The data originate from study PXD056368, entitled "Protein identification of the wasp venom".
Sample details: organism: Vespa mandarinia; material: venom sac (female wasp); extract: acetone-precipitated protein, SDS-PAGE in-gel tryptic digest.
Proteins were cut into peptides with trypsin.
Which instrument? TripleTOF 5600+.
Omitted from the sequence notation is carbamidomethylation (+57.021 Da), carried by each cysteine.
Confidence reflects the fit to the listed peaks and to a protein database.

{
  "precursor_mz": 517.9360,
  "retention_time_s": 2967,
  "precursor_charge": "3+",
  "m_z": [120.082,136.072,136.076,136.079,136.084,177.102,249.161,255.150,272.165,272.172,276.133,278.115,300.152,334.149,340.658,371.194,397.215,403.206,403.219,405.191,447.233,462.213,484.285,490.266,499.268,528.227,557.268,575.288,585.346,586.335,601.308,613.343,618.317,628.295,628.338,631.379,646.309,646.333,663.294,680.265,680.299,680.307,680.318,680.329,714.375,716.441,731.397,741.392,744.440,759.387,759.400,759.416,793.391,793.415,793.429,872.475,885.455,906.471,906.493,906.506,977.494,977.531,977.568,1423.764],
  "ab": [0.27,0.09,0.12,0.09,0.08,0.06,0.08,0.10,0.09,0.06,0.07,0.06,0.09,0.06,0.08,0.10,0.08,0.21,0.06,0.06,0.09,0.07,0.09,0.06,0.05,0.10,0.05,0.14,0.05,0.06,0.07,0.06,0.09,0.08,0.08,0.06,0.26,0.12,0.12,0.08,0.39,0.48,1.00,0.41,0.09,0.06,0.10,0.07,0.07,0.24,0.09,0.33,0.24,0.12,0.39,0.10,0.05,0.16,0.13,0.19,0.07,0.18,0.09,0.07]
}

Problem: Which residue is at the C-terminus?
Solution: Arginine, symbol R.

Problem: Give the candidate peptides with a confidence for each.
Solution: GAFGELALLYNMPR [99%]

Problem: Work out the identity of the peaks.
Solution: 120.08: immonium F | 136.08: immonium Y | 272.17: y2 | 276.13: b3 | 300.15: int. GEL | 340.66: y5 2+ | 403.21: y3 | 557.27: b6-H2O | 575.29: b6 | 646.31: b7 | 663.29: y5-NH3 | 680.32: y5 | 741.39: b8-H2O | 759.40: b8 | 793.39: y6 | 872.48: b9 | 906.49: y7 | 977.53: y8 | 1423.76: y12

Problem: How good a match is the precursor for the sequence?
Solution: By calculation the m/z is 517.9378, which means an error of -3.5 ppm.

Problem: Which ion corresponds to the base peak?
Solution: For m/z 680.318, the assignment is y5: the last 5 residues (YNMPR), charge 1+.